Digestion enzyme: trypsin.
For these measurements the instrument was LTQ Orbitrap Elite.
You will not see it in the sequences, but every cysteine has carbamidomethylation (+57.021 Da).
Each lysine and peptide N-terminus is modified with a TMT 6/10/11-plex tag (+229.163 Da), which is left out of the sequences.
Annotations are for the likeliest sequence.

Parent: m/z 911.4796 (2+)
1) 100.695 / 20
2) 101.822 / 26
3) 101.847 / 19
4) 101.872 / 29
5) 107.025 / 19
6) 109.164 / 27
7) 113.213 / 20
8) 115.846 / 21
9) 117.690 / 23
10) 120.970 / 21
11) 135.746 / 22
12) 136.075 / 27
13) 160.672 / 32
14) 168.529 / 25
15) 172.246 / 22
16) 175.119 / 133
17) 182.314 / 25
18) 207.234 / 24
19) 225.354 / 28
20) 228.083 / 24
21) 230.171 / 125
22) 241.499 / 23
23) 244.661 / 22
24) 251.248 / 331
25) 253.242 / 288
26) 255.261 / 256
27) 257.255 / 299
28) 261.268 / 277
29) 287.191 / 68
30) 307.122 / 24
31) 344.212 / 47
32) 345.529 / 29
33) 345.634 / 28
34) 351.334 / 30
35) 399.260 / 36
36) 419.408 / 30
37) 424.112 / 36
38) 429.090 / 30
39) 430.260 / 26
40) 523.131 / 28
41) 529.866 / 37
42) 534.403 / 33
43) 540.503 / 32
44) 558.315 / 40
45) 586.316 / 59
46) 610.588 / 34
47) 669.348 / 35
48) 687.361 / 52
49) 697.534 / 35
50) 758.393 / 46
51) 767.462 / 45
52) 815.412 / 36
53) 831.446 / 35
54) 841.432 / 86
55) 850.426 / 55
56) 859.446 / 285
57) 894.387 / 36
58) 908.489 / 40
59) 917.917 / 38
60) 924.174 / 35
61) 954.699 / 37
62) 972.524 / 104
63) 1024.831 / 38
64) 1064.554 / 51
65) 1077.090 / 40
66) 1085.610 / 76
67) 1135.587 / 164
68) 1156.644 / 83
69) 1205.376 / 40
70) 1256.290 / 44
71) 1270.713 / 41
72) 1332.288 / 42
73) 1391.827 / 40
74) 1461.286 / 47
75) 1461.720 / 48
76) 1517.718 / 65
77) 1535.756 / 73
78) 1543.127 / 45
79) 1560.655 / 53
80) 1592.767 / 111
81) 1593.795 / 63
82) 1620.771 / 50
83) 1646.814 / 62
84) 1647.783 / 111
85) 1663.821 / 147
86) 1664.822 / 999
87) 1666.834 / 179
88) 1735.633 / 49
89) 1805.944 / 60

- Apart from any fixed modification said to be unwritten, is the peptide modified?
  Nope.

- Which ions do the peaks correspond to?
  y1	175.119
tag ion	230.171
b1	287.191
b2	344.212
int ATII	399.260
a3	430.260
a4	558.315
b4	586.316
b5-18	669.348
b5	687.361
b6	758.393
a7	831.446
b7-18	841.432
y7	850.426
b7	859.446
b8	972.524
y9	1064.554
b9	1085.610
y10	1135.587
b10	1156.644
y13-17	1461.720
y14	1535.756

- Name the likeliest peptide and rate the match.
  GGNQTATIIALCSMR
Confidence in the match: very high

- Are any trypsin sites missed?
  Missed sites: 0.

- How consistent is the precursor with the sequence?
  m/z calculated: 911.4793. Resulting error: +0.4 ppm.

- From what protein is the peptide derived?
  U-box domain-containing protein (MGAL_10B000890, A0A8B6HT10), residues 487 to 501; number of other genes with the same peptide: 1.